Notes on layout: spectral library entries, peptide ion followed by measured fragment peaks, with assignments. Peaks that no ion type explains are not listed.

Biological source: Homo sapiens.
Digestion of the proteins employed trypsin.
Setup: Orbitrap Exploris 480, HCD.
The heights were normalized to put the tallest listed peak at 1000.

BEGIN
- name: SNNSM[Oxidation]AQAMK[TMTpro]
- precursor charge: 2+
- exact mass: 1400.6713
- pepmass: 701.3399
mz;abundance;label
174.09;222;a2
185.06;234;b2-NH3
202.08;543;b2
235.07;227;internal-SM[Oxidation]
299.10;326;b3-NH3
305.21;168;cleaved tag
316.13;393;b3
349.12;173;internal-NSM[Oxidation]
403.16;154;b4
434.17;149;internal-SM[Oxidation]AQ
451.32;1000;y1
582.36;836;y2
604.20;183;b6-NH3
653.40;786;y3
763.45;193;y4-H2O
764.43;332;y4-NH3
781.45;195;y4
852.49;235;y5
END
Conf.: 99%

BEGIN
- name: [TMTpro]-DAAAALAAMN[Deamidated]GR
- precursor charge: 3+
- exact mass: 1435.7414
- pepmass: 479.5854
mz;abundance;label
112.09;60;R-NH3 immonium
115.09;86;internal-AA-CO
143.08;50;internal-AA
157.13;118;internal-AL-CO
158.09;137;y1-NH3
175.12;221;y1
185.13;105;internal-AL
215.11;79;y2-NH3
232.14;992;y2
256.17;58;internal-AAL
305.21;86;cleaved tag
330.14;159;y3-NH3
347.17;349;y3
420.24;172;b1
461.18;54;y4-NH3
463.28;40;a2
491.28;292;b2
534.32;95;a3
549.24;262;y5
562.32;746;b3
605.36;80;a4
620.28;381;y6
633.35;1000;b4
676.39;66;a5
704.39;751;b5
733.37;71;y7
END
Conf.: 99%

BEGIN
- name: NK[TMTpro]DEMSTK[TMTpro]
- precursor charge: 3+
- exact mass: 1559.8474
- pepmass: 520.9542
mz;abundance;label
265.67;293;b2-NH3 2+
305.21;1000;cleaved tag
331.69;160;b3 2+
451.32;827;y1
547.35;803;b2
552.37;541;y2
639.40;718;y3
662.38;433;b3
770.44;167;y4
791.42;215;b4
END
Conf.: 99%